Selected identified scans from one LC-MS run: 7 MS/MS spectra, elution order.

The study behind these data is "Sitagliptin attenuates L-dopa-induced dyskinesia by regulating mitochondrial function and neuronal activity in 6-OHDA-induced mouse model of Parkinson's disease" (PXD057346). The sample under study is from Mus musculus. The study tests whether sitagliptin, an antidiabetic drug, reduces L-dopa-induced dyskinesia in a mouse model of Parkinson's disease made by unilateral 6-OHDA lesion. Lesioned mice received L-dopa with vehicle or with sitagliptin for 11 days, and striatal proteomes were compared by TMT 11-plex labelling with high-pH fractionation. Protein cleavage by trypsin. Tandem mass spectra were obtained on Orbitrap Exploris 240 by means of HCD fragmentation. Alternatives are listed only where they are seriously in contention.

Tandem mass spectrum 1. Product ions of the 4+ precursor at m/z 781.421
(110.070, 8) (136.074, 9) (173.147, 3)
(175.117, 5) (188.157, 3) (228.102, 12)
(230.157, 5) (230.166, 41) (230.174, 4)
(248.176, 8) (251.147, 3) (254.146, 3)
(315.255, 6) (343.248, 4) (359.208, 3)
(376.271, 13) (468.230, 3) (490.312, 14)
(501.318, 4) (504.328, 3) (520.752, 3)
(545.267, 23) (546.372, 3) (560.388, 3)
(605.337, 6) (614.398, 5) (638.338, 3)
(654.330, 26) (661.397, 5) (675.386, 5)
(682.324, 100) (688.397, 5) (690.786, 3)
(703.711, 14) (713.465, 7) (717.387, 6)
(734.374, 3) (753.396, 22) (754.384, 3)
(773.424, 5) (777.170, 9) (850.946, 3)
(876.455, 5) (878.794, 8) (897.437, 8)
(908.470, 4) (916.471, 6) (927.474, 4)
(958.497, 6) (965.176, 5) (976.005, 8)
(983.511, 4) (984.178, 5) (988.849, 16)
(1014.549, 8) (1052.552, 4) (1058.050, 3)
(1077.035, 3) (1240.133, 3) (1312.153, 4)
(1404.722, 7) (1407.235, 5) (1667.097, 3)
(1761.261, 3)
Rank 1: (+229.16)-IGTLVGEDK(+229.16)YGNK(+229.16)YYEDNK(+229.16), 0.99
Backbone bonds with an ion: 12 of 18
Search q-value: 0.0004
Fragment assignments: 376.271 y1, 490.312 y2, 605.337 y3, 734.374 y4, 897.437 y5, 703.711 y11^3+, 908.470 y17^3+, 927.474 y18^3+, 343.248 b1, 501.318 b3, 614.398 b4, 713.465 b5, 1014.549 b8, 688.397 b13^3+, 916.471 b18^3+, 315.255 a1, 777.170 precursor-17^4+, 136.074 immonium Y, 230.166 tag ion

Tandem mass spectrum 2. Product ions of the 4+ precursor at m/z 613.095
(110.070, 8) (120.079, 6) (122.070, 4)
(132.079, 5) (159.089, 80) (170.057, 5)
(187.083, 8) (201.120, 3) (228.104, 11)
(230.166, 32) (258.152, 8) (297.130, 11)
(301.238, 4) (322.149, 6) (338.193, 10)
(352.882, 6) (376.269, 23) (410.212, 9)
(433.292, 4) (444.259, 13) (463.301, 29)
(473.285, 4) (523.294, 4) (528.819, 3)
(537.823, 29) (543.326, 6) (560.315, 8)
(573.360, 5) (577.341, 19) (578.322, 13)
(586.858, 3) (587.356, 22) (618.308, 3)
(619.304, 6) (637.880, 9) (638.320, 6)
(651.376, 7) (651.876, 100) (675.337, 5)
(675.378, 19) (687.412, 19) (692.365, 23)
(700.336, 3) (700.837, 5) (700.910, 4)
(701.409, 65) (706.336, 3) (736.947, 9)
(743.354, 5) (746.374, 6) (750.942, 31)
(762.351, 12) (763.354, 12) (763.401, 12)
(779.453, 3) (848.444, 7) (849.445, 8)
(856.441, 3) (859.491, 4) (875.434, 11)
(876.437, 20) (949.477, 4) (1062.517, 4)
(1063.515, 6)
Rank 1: (+229.16)-VDVSSK(+229.16)VEVVWADNSK(+229.16), 0.99
Backbone bonds with an ion: 13 of 15
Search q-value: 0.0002
Fragment assignments: 376.269 y1, 463.301 y2, 577.341 y3, 692.365 y4, 763.401 y5, 949.477 y6, 578.322 y11^3+, 444.259 b2, 543.326 b3, 537.823 b6^2+, 587.356 b7^2+, 651.876 b8^2+, 701.409 b9^2+, 750.942 b10^2+, 560.315 y3-17, 675.337 y4-17, 746.374 y5-17, 528.819 b6-18^2+, 301.238 a1, 159.089 immonium W, 230.166 tag ion

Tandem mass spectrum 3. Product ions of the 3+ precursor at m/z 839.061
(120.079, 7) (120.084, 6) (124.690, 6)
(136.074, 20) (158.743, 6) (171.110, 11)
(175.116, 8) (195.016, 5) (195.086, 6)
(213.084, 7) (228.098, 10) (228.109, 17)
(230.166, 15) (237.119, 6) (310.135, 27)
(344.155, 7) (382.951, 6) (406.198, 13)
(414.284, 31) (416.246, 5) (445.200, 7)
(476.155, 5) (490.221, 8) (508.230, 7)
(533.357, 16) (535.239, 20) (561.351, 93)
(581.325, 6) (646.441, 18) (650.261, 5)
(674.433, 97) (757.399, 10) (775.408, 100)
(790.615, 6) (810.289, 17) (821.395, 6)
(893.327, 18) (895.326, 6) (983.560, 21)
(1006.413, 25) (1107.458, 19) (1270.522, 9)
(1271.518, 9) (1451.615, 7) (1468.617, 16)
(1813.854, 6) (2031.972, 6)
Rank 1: (+229.16)-LAFLPPDPTYTLM(+15.99)C(+57.02)DESGSR, 0.90
Backbone bonds with an ion: 9 of 19
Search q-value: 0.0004
Fragment assignments: 175.116 y1, 406.198 y4, 535.239 y5, 650.261 y6, 810.289 y7, 414.284 b2, 561.351 b3, 674.433 b4, 983.560 b7, 893.327 y8-64, 1006.413 y9-64, 1107.458 y10-64, 1270.522 y11-64, 1468.617 y13-64, 533.357 a3, 646.441 a4, 213.084 internal PD, 310.135 internal PPD, 508.230 internal PPDPT, 120.079 immonium F, 136.074 immonium Y, 230.166 tag ion, 1271.518 y11-64 13C

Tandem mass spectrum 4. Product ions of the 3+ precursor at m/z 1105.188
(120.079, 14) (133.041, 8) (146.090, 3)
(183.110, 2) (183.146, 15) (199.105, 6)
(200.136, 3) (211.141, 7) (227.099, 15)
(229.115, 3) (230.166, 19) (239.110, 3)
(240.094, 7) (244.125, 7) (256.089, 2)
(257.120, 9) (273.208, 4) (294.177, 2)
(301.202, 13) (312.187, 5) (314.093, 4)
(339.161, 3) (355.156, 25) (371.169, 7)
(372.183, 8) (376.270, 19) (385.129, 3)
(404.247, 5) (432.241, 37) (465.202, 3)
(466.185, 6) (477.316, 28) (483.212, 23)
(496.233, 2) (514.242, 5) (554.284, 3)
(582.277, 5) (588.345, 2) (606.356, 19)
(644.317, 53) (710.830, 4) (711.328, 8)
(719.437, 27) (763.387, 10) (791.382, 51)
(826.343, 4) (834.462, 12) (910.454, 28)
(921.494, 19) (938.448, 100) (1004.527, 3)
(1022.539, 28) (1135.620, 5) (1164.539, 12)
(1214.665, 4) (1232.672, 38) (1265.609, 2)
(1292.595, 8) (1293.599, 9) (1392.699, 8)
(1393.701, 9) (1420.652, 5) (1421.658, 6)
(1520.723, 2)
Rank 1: (+229.16)-AMPDFFPEQQVEDSAC(+57.02)PITSDLETK(+229.16), 0.99
Backbone bonds with an ion: 18 of 24
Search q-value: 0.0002
Fragment assignments: 376.270 y1, 477.316 y2, 606.356 y3, 719.437 y4, 834.462 y5, 921.494 y6, 1022.539 y7, 1135.620 y8, 1232.672 y9, 1392.699 y10, 301.202 b1, 432.241 b2, 644.317 b4, 791.382 b5, 938.448 b6, 1164.539 b8, 1292.595 b9, 1420.652 b10, 588.345 y3-18, 1004.527 y7-18, 1214.665 y9-18, 273.208 a1, 404.247 a2, 763.387 a5, 910.454 a6, 183.146 internal PI-28, 199.105 internal PE-28, 211.141 internal PI, 227.099 internal PE, 229.115 internal VE, 257.120 internal QQ, 294.177 internal PIT-18, 312.187 internal PIT, 355.156 internal PEQ, 371.169 internal C(+57.02)PI, 483.212 internal PEQQ, 514.242 internal PITSD, 582.277 internal PEQQV, 120.079 immonium F, 133.041 immonium C(cam), 230.166 tag ion, 1293.599 b9 13C, 1393.701 y10 13C, 1421.658 b10 13C

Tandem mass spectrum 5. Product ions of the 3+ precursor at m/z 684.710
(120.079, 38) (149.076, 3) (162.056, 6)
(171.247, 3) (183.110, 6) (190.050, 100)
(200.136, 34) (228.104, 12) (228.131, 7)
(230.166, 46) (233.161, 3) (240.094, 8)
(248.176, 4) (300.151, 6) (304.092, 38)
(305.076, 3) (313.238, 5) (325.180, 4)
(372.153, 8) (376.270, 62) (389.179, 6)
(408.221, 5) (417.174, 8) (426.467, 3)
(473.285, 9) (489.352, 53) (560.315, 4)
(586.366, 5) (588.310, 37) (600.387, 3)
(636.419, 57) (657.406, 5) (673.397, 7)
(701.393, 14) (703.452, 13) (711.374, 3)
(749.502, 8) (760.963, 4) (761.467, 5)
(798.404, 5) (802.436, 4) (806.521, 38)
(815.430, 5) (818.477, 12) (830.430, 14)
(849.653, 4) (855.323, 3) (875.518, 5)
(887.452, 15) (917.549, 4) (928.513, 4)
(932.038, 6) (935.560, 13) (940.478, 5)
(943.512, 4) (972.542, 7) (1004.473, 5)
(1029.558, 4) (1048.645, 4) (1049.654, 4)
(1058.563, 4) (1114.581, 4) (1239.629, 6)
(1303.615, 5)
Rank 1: (+42.01)-M(+15.99)NIDDK(+229.16)LEGLFLK(+229.16), 0.99
Backbone bonds with an ion: 12 of 12
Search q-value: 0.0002
Fragment assignments: 376.270 y1, 489.352 y2, 636.419 y3, 749.502 y4, 806.521 y5, 935.560 y6, 1048.645 y7, 703.452 y8^2+, 760.963 y9^2+, 818.477 y10^2+, 932.038 y12^2+, 190.050 b1, 304.092 b2, 417.174 b3, 1004.473 b6, 1303.615 b9, 917.549 y6-18, 240.094 b2-64, 940.478 b6-64, 1239.629 b9-64, 162.056 a1, 389.179 a3, 200.136 internal NI-28, 228.131 internal NI, 300.151 internal LEG, 473.285 internal DK(+229.16), 586.366 internal DK(+229.16)L, 588.310 internal DDK(+229.16), 600.387 internal K(+229.16)LE, 657.406 internal K(+229.16)LEG, 701.393 internal IDDK(+229.16), 120.079 immonium F, 230.166 tag ion, 761.467 y9^2+ 13C, 1049.654 y7 13C

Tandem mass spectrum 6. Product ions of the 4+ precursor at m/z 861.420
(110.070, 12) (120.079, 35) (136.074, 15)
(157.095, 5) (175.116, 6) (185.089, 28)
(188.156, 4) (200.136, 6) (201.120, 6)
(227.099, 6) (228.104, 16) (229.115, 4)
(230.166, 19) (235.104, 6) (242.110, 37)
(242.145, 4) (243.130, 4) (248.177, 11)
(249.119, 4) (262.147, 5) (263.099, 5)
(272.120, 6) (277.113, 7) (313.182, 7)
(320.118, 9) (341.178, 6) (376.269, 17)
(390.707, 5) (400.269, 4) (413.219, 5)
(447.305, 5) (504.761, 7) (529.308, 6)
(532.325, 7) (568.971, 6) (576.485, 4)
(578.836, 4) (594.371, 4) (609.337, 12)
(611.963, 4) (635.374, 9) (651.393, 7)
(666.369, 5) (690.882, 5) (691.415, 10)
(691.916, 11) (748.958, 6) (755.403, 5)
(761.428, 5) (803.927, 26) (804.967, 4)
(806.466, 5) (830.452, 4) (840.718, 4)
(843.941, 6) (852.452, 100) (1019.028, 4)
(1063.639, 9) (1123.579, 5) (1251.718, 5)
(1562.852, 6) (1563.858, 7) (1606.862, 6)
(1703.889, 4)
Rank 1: (+42.01)-AAGVDFGDLELFEAFDPPEESTPK(+229.16)PVHTR, 0.90
Backbone bonds with an ion: 12 of 28
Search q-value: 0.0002
Fragment assignments: 175.116 y1, 413.219 y3, 609.337 y5, 1063.639 y7, 532.325 y7^2+, 1251.718 y9, 690.882 y10^2+, 755.403 y11^2+, 1606.862 y12, 803.927 y12^2+, 1703.889 y13, 852.452 y13^2+, 185.089 b2, 242.110 b3, 341.178 b4, 843.941 y13-17^2+, 157.095 a2, 313.182 a4, 201.120 internal DL-28, 227.099 internal PE, 229.115 internal DL, 235.104 internal DF-28, 243.130 internal LE, 249.119 internal FE-28, 263.099 internal DF, 272.120 internal GVD, 277.113 internal FE, 320.118 internal DFG, 110.070 immonium H, 120.079 immonium F, 230.166 tag ion

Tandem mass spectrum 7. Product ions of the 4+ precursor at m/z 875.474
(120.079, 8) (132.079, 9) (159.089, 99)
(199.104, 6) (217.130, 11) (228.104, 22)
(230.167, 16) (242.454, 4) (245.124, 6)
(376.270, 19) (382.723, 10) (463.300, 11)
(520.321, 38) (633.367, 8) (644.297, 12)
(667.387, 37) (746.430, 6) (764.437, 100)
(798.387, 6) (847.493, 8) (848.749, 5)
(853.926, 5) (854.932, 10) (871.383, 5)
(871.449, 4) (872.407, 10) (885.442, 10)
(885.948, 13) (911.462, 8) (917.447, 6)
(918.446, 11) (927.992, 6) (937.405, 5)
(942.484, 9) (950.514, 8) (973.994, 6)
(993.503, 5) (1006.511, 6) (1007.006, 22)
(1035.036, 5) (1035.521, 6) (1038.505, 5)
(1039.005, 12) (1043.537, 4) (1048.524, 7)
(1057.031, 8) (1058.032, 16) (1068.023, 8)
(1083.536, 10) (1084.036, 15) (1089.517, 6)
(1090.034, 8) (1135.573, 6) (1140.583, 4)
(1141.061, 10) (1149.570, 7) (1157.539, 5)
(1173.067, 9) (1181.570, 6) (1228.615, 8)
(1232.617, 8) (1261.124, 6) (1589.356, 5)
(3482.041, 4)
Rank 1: (+229.16)-SC(+57.02)TDAELLLHPELLSQEFLLLTLEQK(+229.16), 0.90
Backbone bonds with an ion: 8 of 25
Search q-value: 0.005
Fragment assignments: 376.270 y1, 633.367 y3, 847.493 y5, 1232.617 b9, 798.387 b12^2+, 854.932 b13^2+, 911.462 b14^2+, 1083.536 b17^2+, 120.079 immonium F, 230.167 tag ion, 1084.036 b17^2+ 13C